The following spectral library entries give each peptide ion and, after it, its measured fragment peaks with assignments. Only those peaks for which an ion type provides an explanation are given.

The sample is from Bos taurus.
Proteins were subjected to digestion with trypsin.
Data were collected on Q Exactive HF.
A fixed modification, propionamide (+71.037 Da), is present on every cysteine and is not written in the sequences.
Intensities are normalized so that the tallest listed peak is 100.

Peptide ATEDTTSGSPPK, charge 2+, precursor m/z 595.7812
102.055	19	immonium E
129.102	24	y1-18
130.086	14	y1-17
145.097	44	a2
147.113	20	y1
155.081	45	b2-18
173.092	53	b2
231.096	16	internal-TE
244.167	16	y2
284.124	22	b3-18
341.219	100	y3
485.277	15	y5
551.252	16	y11-18^2+
572.302	28	y6
673.350	39	y7
774.392	31	y8
889.419	38	y9
1018.461	35	y10
Est. probability: 99%